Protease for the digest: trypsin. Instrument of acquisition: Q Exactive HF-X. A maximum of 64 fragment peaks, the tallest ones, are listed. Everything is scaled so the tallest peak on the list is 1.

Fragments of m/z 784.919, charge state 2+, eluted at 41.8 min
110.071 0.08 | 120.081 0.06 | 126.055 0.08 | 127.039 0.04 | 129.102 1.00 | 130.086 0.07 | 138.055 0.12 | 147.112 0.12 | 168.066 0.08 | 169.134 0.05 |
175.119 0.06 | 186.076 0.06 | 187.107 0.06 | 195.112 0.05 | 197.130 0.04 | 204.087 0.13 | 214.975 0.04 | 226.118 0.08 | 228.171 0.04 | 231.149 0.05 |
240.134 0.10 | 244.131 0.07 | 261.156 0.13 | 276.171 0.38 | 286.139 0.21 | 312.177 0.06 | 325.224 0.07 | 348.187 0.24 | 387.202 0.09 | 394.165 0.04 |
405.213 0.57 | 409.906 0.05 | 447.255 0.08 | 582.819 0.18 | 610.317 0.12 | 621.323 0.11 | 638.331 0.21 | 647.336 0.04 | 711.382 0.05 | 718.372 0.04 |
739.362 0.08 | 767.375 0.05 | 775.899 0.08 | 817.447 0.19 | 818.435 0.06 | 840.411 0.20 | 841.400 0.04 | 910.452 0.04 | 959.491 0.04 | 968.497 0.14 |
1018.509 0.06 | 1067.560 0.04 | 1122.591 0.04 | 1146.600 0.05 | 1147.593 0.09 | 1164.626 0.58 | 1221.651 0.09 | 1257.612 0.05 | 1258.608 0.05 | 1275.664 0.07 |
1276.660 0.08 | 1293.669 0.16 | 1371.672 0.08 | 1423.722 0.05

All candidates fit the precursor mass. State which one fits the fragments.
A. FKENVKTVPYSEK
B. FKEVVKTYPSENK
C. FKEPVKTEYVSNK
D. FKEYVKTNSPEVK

C
Matches among the b and y ions: 8 for A, 9 for B, 18 for C and 8 for D.

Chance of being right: 0.99
Assigned peaks: 120.081 = immonium F, 129.102 = y1-H2O, 130.086 = y1-NH3, 147.112 = y1, 169.134 = internal PV-CO, 187.107 = internal VS, 197.130 = internal PV, 228.171 = internal VK, 244.131 = y2-NH3, 261.156 = y2, 276.171 = b2, 325.224 = internal PVK, 348.187 = y3, 387.202 = b3-H2O, 405.213 = b3, 447.255 = y4, 582.819 = y10²⁺, 610.317 = y5, 638.331 = y11-H2O²⁺, 647.336 = y11²⁺, 711.382 = y12²⁺, 718.372 = internal PVKTEY, 739.362 = y6, 840.411 = y7, 968.497 = y8, 1067.560 = y9, 1122.591 = b9, 1147.593 = y10-NH3, 1164.626 = y10, 1221.651 = b10, 1275.664 = y11-H2O, 1276.660 = y11-H2O+i, 1293.669 = y11